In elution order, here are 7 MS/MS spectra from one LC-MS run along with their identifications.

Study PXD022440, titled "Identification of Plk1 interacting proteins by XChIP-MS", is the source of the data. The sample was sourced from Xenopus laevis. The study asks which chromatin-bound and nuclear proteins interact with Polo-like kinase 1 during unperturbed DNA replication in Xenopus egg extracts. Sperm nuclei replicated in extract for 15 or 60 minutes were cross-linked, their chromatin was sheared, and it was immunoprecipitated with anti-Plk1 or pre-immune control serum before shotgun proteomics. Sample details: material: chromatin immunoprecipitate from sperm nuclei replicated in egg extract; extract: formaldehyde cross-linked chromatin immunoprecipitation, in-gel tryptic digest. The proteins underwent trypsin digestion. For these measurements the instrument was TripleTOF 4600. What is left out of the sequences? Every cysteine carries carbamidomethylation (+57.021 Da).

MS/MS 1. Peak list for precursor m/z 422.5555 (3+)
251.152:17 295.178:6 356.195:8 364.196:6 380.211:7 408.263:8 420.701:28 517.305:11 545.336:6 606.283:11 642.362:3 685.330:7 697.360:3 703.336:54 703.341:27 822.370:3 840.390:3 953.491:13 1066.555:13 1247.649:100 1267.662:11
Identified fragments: 606.283 -> y5 | 703.336 -> y6 | 840.390 -> y7 | 420.701 -> y7(2+) | 953.491 -> y8 | 1066.555 -> y9 | 356.195 -> y9(3+) | 685.330 -> y6-18 | 822.370 -> y7-18 | 295.178 -> b3-18 | 408.263 -> b4-18 | 545.336 -> b5-18
Interpretation: QAIIHPDTNEK (confidence 90%)
Chemical formula: C54H88N16O19
Monoisotopic mass: 1264.6412 Da

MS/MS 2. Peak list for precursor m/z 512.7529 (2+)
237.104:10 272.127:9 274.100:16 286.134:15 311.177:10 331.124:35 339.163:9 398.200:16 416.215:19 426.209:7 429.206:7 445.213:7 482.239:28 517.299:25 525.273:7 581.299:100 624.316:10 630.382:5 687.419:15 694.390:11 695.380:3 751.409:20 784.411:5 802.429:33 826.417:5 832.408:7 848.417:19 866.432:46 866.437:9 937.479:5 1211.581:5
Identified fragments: 482.239 -> y4 | 581.299 -> y5 | 694.390 -> y6 | 751.409 -> y7 | 866.432 -> y8 | 937.479 -> y9 | 274.100 -> b3 | 331.124 -> b4 | 517.299 -> y5-64 | 630.382 -> y6-64 | 848.417 -> y8-18 | 525.273 -> b6-18
Interpretation: SADGIVSTM(ox)K (confidence 99%)
Chemical formula: C41H73N11O17S
Monoisotopic mass: 1023.4907 Da

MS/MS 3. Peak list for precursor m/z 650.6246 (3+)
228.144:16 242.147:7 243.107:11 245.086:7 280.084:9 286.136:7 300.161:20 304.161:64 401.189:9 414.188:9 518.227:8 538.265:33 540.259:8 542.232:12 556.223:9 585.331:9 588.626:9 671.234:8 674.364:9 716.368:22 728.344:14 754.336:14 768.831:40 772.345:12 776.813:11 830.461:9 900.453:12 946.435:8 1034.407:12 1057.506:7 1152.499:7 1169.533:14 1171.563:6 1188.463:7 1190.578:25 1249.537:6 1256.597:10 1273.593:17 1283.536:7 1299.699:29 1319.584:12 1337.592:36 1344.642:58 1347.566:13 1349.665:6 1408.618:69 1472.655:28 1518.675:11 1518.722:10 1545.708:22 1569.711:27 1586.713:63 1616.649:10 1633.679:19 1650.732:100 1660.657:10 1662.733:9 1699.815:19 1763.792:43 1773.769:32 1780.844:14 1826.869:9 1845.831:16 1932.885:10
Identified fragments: 304.161 -> y2 | 538.265 -> y8(2+) | 1337.592 -> y10 | 1408.618 -> y11 | 768.831 -> y12(2+) | 1650.732 -> y13 | 1763.792 -> y14 | 300.161 -> b3 | 401.189 -> y3-18 | 1057.506 -> y8-18 | 1319.584 -> y10-18 | 1518.675 -> y12-18 | 1633.679 -> y13-17 | 1699.815 -> y14-64
Interpretation: DALNQAM(ox)DEEIERDER (confidence 90%)
Chemical formula: C76H124N24O34S
Monoisotopic mass: 1948.8432 Da

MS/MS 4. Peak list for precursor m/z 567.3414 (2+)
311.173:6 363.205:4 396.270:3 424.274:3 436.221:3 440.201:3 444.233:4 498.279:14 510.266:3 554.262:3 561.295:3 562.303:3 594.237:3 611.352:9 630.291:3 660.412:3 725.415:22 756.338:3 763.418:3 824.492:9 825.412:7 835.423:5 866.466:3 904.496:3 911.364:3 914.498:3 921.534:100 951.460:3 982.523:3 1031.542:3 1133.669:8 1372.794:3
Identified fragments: 498.279 -> y4 | 611.352 -> y5 | 725.415 -> y6 | 363.205 -> y6(2+) | 921.534 -> y8 | 904.496 -> y8-17 | 311.173 -> internal PVN
Interpretation: IVPVNIHVSR (confidence 90%)
Chemical formula: C51H88N16O13
Monoisotopic mass: 1132.6717 Da

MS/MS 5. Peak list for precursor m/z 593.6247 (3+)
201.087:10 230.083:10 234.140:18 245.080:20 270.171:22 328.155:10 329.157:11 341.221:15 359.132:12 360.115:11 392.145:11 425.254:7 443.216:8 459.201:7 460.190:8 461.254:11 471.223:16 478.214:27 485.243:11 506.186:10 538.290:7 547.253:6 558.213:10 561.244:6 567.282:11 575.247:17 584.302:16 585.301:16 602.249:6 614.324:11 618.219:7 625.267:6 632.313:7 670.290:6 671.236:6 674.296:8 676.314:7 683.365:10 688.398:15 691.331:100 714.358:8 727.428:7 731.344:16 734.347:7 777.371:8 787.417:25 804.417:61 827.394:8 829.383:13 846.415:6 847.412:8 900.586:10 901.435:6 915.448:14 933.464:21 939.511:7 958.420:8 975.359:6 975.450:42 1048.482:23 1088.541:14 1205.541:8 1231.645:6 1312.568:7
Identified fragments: 478.214 -> y4 | 691.331 -> y6 | 804.417 -> y7 | 933.464 -> y8 | 1048.482 -> y9 | 341.221 -> b4 | 584.302 -> b6 | 846.415 -> b8 | 975.450 -> b9 | 1088.541 -> b10 | 674.296 -> y6-17 | 915.448 -> y8-18 | 567.282 -> b6-17 | 714.358 -> b7-17 | 829.383 -> b8-17 | 958.420 -> b9-17 | 201.087 -> internal AE | 245.080 -> internal DE
Interpretation: VAVAENFDELVNDESK (confidence 90%)
Chemical formula: C76H119N19O30
Monoisotopic mass: 1777.8370 Da

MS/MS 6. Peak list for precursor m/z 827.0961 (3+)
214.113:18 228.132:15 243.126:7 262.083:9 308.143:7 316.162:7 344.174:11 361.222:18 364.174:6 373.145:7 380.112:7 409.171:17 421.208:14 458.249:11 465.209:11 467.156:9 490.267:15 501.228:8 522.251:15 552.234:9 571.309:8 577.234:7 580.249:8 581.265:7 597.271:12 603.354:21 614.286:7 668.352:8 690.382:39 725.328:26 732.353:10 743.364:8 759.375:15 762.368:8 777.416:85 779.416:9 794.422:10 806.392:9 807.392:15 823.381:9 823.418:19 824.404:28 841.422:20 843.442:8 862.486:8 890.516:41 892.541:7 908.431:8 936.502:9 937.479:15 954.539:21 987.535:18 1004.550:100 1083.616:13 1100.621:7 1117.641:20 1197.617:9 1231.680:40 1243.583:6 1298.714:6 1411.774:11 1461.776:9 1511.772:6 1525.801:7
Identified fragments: 361.222 -> y3 | 490.267 -> y4 | 603.354 -> y5 | 690.382 -> y6 | 777.416 -> y7 | 890.516 -> y8 | 1004.550 -> y9 | 1117.641 -> y10 | 1231.680 -> y11 | 1525.801 -> y13 | 614.286 -> b6 | 841.422 -> b8 | 987.535 -> y9-17 | 1100.621 -> y10-17 | 1461.776 -> y13-64 | 597.271 -> b6-17 | 725.328 -> b7-17 | 823.418 -> b8-18 | 824.404 -> b8-17 | 936.502 -> b9-18 | 937.479 -> b9-17
Interpretation: QLSGNNQVLFM(ox)NLNLSSLESVR (confidence 90%)
Chemical formula: C105H175N31O36S
Monoisotopic mass: 2478.2537 Da

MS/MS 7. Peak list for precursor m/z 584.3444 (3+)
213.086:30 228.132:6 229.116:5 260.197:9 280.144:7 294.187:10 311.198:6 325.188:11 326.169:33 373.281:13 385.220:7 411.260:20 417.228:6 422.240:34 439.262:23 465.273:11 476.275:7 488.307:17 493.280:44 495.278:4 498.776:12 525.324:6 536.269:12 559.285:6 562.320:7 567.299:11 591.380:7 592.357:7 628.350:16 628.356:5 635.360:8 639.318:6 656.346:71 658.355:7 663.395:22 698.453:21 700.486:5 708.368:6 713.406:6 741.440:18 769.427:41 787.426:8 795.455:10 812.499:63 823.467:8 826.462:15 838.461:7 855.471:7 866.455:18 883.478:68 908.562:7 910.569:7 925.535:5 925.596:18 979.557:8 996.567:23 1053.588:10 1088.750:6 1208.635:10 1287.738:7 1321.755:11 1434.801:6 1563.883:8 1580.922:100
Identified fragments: 260.197 -> y2 | 373.281 -> y3 | 488.307 -> y4 | 698.453 -> y6 | 812.499 -> y7 | 925.596 -> y8 | 1287.738 -> y11 | 1580.922 -> y14 | 592.357 -> b6 | 663.395 -> b7 | 826.462 -> b8 | 1053.588 -> b10 | 795.455 -> y7-17 | 908.562 -> y8-17 | 635.360 -> y11-18(2+) | 1563.883 -> y14-17 | 294.187 -> internal PPV | 439.262 -> internal IPDI | 493.280 -> internal PPVQA | 656.346 -> internal PPVQAY
Interpretation: GLPPVQAYLNIPDIIK (confidence 99%)
Chemical formula: C83H135N19O22
Monoisotopic mass: 1750.0029 Da